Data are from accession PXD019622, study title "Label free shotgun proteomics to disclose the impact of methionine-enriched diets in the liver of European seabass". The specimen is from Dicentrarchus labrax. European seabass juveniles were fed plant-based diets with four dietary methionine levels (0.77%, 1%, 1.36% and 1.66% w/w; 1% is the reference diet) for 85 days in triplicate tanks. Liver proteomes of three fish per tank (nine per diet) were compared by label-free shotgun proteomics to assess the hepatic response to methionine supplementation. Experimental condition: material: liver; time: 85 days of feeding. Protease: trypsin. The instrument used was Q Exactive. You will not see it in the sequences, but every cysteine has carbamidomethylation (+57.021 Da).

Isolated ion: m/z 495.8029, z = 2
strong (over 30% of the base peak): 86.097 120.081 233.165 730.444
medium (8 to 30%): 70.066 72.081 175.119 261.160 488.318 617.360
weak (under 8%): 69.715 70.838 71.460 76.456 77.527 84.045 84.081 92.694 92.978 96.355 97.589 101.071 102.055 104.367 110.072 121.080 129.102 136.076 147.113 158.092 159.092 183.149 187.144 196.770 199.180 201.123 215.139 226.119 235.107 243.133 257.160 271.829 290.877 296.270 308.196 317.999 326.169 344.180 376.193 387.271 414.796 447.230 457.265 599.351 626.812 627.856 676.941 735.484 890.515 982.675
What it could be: {"FLLETLVR": "confident"}
Elemental formula: C47H79N11O12
Error: +0.3 ppm
Matched intensity: 80%
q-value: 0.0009
Protein match: Rab-GAP TBC domain-containing protein (rabgap1l, A0A8C4HNZ1)
Organism: Dicentrarchus labrax
Marked peaks: 72.081 is imm(V); 84.045 is imm(E-H2O); 86.097 is imm(L/I); 102.055 is imm(E); 120.081 is imm(F); 158.092 is y1-NH3+; 175.119 is y1+; 187.144 is internal TL-CO; 215.139 is internal TL; 233.165 is a2+; 243.133 is internal LE; 257.160 is y2-NH3+; 261.160 is b2+; 326.169 is internal LET-H2O; 344.180 is internal LET; 387.271 is y3+; 457.265 is internal LLET; 488.318 is y4+; 599.351 is y5-H2O+; 617.360 is y5+; 730.444 is y6+